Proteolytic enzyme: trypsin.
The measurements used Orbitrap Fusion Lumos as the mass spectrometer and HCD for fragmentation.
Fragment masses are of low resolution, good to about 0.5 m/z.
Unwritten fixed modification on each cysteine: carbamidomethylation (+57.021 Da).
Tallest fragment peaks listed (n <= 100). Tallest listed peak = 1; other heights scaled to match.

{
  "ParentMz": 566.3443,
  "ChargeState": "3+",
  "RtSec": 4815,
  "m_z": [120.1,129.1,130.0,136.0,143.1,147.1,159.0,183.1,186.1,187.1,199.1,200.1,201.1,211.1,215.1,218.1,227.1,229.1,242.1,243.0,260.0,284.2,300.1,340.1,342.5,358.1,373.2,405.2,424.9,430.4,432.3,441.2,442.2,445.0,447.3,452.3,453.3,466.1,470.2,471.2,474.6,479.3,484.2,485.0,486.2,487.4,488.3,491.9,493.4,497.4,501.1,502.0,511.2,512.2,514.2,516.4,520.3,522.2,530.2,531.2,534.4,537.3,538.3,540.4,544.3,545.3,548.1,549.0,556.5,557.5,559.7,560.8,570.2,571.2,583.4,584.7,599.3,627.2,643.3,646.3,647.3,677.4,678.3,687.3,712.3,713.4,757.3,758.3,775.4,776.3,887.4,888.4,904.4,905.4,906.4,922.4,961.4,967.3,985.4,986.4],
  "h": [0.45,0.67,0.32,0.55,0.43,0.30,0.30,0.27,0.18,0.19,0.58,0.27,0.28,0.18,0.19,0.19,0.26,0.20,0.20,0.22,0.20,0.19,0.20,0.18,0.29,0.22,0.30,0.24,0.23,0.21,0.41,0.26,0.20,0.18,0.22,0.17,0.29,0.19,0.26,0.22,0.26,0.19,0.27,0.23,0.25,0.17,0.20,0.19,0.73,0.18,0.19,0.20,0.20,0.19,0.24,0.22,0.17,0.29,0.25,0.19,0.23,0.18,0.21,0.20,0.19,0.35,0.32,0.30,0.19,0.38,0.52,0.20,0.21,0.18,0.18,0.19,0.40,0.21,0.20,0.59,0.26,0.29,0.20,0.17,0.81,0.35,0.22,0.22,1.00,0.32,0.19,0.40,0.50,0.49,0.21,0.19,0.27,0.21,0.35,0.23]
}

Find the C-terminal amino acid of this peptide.
Lysine (K).

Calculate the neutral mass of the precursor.
Computed: 1696.011 Da. Method: (m/z − 1.00728) × 3.

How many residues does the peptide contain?
A total of 15 residues.

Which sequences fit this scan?
LKIDELPLETLTLAK 99%

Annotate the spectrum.
y7	775.4
b6	712.3
y9 2+	493.4
y1-H2O	129.1
y6	646.3
y4	432.3
b5	599.3
y8	888.4
b6 isotope	713.4
y5	545.3
y9	985.4
y7 isotope	776.3
y1	147.1
b4	470.2
y6 isotope	647.3
b7 2+	405.2
y9 isotope	986.4
b2	242.1
b5 2+	300.1
y2	218.1
b8	922.4